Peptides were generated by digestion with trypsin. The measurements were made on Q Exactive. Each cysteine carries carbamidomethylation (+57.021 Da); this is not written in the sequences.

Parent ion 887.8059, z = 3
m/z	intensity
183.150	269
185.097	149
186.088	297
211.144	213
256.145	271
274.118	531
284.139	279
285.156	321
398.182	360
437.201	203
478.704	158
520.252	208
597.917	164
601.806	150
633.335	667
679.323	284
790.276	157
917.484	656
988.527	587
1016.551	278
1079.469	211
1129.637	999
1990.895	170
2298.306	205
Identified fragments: {"679.32": "y5", "988.53": "y8", "520.25": "b5", "633.34": "b6", "917.48": "b9", "1016.55": "b10", "1129.64": "b11", "183.15": "int(IP-CO)", "186.09": "int(GQ)", "211.14": "int(IP)", "256.15": "int(PW-CO)", "284.14": "int(PW)", "285.16": "int(VGQ)", "398.18": "int(PWN)"}
Top hit: HEPVGIVGQVIPWNFPLVM[Oxidation]QAWK
Chance of being right: 0.90
PTMs: oxidation on M19; Theoretical neutral mass: 2660.3937 Da; Cleavages seen: 7 of 22; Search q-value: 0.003; Observed mass: 2660.396 Da; Residues whose order the peaks leave open: H1-G5, V7-Q9, P12-F15, P16-V18, M19-K23